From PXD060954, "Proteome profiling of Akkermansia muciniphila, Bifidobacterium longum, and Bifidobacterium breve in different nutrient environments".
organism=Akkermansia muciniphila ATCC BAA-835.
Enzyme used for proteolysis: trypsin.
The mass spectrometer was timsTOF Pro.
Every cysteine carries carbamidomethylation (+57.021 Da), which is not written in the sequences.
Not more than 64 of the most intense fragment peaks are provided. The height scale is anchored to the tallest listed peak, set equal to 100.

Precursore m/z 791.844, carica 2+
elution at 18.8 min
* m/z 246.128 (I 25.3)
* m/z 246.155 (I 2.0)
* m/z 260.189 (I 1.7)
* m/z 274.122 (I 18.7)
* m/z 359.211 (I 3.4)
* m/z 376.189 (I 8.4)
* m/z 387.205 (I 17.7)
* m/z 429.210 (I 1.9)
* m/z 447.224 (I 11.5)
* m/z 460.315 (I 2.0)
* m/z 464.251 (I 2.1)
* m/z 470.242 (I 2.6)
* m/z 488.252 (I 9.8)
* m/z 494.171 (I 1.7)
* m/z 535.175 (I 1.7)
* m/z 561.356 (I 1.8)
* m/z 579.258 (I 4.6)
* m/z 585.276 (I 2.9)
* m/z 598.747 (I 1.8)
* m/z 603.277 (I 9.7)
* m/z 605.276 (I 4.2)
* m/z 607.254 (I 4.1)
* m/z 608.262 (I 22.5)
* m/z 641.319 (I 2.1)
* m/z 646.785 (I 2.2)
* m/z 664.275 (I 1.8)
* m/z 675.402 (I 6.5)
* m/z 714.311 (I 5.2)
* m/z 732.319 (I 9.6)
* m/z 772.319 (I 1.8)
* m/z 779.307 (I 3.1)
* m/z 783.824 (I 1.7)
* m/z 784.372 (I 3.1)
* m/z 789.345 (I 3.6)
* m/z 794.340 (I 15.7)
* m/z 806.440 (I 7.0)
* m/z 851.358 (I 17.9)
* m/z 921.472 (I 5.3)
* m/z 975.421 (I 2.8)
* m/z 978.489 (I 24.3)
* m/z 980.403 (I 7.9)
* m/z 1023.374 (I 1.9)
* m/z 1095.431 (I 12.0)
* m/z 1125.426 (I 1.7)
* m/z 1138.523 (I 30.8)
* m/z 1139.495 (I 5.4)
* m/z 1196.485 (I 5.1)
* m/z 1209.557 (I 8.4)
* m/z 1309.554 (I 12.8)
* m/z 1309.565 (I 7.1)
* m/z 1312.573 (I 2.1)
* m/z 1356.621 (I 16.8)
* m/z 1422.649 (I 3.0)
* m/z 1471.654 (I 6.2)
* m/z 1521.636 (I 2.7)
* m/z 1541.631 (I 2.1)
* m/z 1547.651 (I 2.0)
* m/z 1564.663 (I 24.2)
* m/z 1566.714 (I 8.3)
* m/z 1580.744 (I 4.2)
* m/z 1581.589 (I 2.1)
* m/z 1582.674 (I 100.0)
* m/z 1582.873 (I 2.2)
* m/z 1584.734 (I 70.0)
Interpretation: CILTDEGWCAMAR
Posterior probability: 0.99
Alternative assignments: nothing close
Backbone bonds with an ion: 9 of 12
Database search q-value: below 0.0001
Observed mass: 1581.673 Da
Order not fixed by the main ion series: C9-M11, A12-R13
Matched peaks:
* m/z 246.128 (I 25.3) <a2>
* m/z 246.155 (I 2.0) <y2>
* m/z 260.189 (I 1.7) <?>
* m/z 274.122 (I 18.7) <b2>
* m/z 359.211 (I 3.4) <a3>
* m/z 376.189 (I 8.4) <?>
* m/z 387.205 (I 17.7) <b3>
* m/z 429.210 (I 1.9) <?>
* m/z 447.224 (I 11.5) <?>
* m/z 460.315 (I 2.0) <?>
* m/z 464.251 (I 2.1) <?>
* m/z 470.242 (I 2.6) <b4-H2O>
* m/z 488.252 (I 9.8) <b4>
* m/z 494.171 (I 1.7) <?>
* m/z 535.175 (I 1.7) <?>
* m/z 561.356 (I 1.8) <?>
* m/z 579.258 (I 4.6) <?>
* m/z 585.276 (I 2.9) <b5-H2O>
* m/z 598.747 (I 1.8) <y10++>
* m/z 603.277 (I 9.7) <b5>
* m/z 605.276 (I 4.2) <?>
* m/z 607.254 (I 4.1) <?>
* m/z 608.262 (I 22.5) <y5>
* m/z 641.319 (I 2.1) <?>
* m/z 646.785 (I 2.2) <?>
* m/z 664.275 (I 1.8) <?>
* m/z 675.402 (I 6.5) <?>
* m/z 714.311 (I 5.2) <b6-H2O>
* m/z 732.319 (I 9.6) <b6>
* m/z 772.319 (I 1.8) <?>
* m/z 779.307 (I 3.1) <?>
* m/z 783.824 (I 1.7) <?>
* m/z 784.372 (I 3.1) <?>
* m/z 789.345 (I 3.6) <b7>
* m/z 794.340 (I 15.7) <y6>
* m/z 806.440 (I 7.0) <?>
* m/z 851.358 (I 17.9) <y7>
* m/z 921.472 (I 5.3) <?>
* m/z 975.421 (I 2.8) <b8>
* m/z 978.489 (I 24.3) <?>
* m/z 980.403 (I 7.9) <y8>
* m/z 1023.374 (I 1.9) <?>
* m/z 1095.431 (I 12.0) <y9>
* m/z 1125.426 (I 1.7) <?>
* m/z 1138.523 (I 30.8) <?>
* m/z 1139.495 (I 5.4) <?>
* m/z 1196.485 (I 5.1) <y10>
* m/z 1209.557 (I 8.4) <?>
* m/z 1309.554 (I 12.8) <?>
* m/z 1309.565 (I 7.1) <y11>
* m/z 1312.573 (I 2.1) <?>
* m/z 1356.621 (I 16.8) <?>
* m/z 1422.649 (I 3.0) <y12>
* m/z 1471.654 (I 6.2) <?>
* m/z 1521.636 (I 2.7) <?>
* m/z 1541.631 (I 2.1) <?>
* m/z 1547.651 (I 2.0) <?>
* m/z 1564.663 (I 24.2) <?>
* m/z 1566.714 (I 8.3) <?>
* m/z 1580.744 (I 4.2) <?>
* m/z 1581.589 (I 2.1) <?>
* m/z 1582.674 (I 100.0) <precursor>
* m/z 1582.873 (I 2.2) <?>
* m/z 1584.734 (I 70.0) <?>